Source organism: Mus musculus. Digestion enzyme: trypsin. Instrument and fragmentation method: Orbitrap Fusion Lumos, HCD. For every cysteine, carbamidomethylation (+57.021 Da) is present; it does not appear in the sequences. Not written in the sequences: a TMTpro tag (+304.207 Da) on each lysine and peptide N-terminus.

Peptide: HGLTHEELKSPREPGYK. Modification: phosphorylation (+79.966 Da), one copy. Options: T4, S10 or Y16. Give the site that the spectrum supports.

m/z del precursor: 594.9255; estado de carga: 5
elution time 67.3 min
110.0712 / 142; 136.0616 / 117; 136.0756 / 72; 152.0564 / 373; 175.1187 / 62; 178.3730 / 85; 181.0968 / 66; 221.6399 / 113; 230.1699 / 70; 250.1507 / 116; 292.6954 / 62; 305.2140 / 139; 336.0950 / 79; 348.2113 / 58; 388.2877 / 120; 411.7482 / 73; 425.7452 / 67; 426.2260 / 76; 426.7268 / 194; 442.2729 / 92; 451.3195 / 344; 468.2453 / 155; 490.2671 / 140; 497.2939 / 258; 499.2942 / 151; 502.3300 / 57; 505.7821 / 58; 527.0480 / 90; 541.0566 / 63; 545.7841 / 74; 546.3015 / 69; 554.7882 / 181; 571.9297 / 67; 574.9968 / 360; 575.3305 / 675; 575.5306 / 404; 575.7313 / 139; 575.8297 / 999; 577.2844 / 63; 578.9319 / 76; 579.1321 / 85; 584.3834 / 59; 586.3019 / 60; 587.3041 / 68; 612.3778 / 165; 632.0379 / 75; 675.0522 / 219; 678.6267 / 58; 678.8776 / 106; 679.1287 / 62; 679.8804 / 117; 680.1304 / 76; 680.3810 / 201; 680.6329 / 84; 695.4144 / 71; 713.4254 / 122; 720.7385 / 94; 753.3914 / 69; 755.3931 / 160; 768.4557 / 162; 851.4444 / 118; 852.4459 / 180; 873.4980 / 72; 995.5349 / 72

S10 carries the modification: HGLTHEELKS(+79.97)PREPGYK. A fit to b6(2+) at 490.2671, b7(2+) at 554.7882 and b4 at 713.4254 is obtained with S10 and not with T4. Agreement with y7(2+) at 575.8297 and y4 at 768.4557 is found for S10 but not for Y16.

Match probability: 0.99
Ion assignments: 110.0712 immonium H; 136.0756 immonium Y; 221.6399 b1(2+); 250.1507 b2(2+); 305.2140 whole tag; 348.2113 b4-H2O(2+); 425.7452 b5(2+); 442.2729 b1; 451.3195 y1; 490.2671 b6(2+); 499.2942 b2; 545.7841 b7-H2O(2+); 554.7882 b7(2+); 575.3305 parent-H3PO4(5+); 575.5306 parent-H3PO4(5+)+i; 575.7313 parent-H3PO4(5+)+2i; 575.8297 y7(2+); 584.3834 a3; 612.3778 b3; 695.4144 b4-H2O; 713.4254 b4; 753.3914 y13(3+); 768.4557 y4